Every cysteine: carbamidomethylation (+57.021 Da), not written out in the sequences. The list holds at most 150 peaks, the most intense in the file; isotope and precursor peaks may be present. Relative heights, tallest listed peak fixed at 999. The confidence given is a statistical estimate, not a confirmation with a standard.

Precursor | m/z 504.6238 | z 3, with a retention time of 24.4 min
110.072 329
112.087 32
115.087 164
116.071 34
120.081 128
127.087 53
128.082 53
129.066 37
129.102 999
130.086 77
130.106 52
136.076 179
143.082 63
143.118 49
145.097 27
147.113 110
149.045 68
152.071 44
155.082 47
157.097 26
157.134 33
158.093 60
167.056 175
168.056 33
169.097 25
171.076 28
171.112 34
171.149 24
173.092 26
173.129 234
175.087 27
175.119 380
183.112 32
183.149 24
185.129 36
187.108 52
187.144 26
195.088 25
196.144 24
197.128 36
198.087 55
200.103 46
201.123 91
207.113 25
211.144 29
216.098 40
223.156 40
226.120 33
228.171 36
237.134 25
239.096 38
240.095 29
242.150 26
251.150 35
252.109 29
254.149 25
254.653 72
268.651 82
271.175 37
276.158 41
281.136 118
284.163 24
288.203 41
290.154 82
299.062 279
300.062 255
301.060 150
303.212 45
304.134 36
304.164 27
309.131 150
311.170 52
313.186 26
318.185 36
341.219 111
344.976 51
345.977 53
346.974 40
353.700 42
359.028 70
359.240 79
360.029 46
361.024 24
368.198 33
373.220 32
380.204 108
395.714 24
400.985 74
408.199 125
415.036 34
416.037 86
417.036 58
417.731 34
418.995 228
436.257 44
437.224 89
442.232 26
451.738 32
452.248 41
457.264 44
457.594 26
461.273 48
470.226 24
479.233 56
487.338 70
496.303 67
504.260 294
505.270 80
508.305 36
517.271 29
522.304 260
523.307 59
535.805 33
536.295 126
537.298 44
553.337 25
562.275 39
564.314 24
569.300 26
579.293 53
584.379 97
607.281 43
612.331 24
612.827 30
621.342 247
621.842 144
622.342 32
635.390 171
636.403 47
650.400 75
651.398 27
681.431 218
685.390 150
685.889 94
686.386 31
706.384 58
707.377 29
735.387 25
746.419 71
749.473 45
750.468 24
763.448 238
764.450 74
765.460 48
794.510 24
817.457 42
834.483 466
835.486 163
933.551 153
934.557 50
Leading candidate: [Carbamyl]-VKGGGHVAQIYAIR (probable)
Modified residues: carbamylation on the N-terminus
Formula: C67H110N22O18
Matched intensity: 37%
Backbone bonds with an ion: 11 of 13
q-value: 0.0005
From protein: Small ribosomal subunit protein uS9 (Rps16, P14131)
Protein positions: 72-85
Neutral mass: 1510.850 Da
Peak assignments: 110.072 imm. H | 112.087 imm. R-NH3 | 115.087 a1 | 127.087 b2-H2O^2+ | 136.076 imm. Y | 143.082 b1 | 158.093 y1-NH3 | 175.119 y1 | 252.109 GGH internal | 254.149 b2-NH3 | 271.175 b2 | 288.203 y2 | 290.154 b6^2+ | 309.131 GGGH internal | 311.170 b3-NH3 | 313.186 AQI internal | 359.240 y3 | 457.264 y13^3+ | 457.594 y13^3+ 13C | 461.273 IYAI internal | 522.304 y4 | 523.307 y4 13C | 535.805 y9^2+ | 562.275 b6-NH3 | 612.827 b12^2+ | 621.342 y12^2+ | 621.842 y12^2+ 13C | 622.342 y12^2+ 13C2 | 635.390 y5 | 685.390 y13^2+ | 685.889 y13^2+ 13C | 686.386 y13^2+ 13C2 | 746.419 y6-NH3 | 763.448 y6 | 764.450 y6 13C | 765.460 y6 13C2 | 817.457 y7-NH3 | 834.483 y7 | 835.486 y7 13C | 933.551 y8 | 934.557 y8 13C

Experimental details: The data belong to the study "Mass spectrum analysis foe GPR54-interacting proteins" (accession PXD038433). The sample was taken from Mus musculus. Anti-Gpr54 co-IP from RAW264.7 whole-cell lysates; on-bead urea/DTT/iodoacetamide, trypsin digestion; nanoLC C18 (15 cm MagicC18) 100 min acetonitrile gradient; Q Exactive data-dependent top-10 MS/MS; Proteome Discoverer label-free search. The sample: strain: RAW264.7; material: macrophage cell line whole-cell lysate; time: 20 minutes; extract: anti-Gpr54 immunoprecipitation, on-bead tryptic digest. The enzyme used for digestion was trypsin. MS2 spectra: HCD, acquired on Q Exactive.